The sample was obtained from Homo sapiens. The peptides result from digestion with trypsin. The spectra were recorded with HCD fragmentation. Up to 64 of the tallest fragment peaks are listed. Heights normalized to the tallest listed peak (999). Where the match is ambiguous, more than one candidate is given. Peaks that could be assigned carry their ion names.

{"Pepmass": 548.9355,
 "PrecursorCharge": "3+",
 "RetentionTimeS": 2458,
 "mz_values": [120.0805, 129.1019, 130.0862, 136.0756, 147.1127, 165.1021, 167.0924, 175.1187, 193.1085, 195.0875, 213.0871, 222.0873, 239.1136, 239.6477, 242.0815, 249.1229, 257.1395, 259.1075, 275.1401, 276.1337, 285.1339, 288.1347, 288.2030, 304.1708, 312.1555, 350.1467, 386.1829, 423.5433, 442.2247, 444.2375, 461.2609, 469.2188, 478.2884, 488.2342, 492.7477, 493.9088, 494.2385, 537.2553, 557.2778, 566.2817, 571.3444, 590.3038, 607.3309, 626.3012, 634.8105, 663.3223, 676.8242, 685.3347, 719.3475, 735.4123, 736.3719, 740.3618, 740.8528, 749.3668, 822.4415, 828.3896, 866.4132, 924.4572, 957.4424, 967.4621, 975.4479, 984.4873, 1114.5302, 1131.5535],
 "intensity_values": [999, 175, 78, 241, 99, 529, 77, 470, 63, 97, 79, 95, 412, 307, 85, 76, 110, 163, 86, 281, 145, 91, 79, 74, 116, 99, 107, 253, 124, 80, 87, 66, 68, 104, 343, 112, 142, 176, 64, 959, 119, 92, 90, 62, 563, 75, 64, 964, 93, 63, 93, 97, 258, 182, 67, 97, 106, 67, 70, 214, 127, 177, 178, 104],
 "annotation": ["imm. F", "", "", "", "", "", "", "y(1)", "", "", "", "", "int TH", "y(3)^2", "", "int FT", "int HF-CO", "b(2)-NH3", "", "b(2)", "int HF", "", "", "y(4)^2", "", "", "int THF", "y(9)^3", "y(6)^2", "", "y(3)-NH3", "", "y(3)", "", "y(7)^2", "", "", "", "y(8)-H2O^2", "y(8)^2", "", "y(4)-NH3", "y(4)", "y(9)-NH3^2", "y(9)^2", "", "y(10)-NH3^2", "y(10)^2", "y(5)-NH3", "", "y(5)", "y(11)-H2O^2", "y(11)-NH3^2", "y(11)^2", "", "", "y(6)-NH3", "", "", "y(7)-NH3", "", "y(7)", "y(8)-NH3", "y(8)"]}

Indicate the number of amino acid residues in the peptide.
The peptide is 12 residues long.

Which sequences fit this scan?
* FQTHFTFEEFRR (confidence 0.99)